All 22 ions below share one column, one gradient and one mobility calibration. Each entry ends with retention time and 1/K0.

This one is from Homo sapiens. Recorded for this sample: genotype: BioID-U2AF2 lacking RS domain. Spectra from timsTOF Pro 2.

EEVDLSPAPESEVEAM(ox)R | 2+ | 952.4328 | 58.5 min | 1.132
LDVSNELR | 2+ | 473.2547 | 48.7 min | 0.838
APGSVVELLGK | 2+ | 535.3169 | 65.4 min | 0.885
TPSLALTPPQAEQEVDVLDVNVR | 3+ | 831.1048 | 89.2 min | 1.085
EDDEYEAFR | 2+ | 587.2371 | 48.1 min | 0.921
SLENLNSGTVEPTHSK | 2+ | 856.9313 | 41.3 min | 1.117
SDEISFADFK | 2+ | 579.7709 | 68.1 min | 0.919
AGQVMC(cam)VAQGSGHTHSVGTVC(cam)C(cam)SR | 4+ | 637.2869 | 37.7 min | 0.901
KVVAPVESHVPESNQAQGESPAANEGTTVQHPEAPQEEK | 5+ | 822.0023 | 46.7 min | 1.032
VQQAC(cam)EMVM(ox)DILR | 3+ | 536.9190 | 76.2 min | 0.818
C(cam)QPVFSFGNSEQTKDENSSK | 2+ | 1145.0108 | 51.6 min | 1.242
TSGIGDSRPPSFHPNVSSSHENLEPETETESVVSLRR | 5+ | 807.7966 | 60.8 min | 1.110
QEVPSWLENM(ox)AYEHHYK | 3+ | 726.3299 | 58.0 min | 0.943
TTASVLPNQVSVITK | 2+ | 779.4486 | 65.4 min | 1.083
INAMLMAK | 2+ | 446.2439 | 50.6 min | 0.822
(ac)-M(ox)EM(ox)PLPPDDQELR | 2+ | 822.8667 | 61.3 min | 1.078
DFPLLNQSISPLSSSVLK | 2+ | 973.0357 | 98.3 min | 1.182
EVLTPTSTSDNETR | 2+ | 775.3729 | 38.5 min | 1.018
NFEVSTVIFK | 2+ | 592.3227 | 75.3 min | 0.939
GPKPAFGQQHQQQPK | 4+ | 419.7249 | 28.9 min | 0.791
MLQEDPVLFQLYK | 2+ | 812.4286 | 86.2 min | 1.069
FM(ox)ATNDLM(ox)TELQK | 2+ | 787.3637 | 57.5 min | 1.048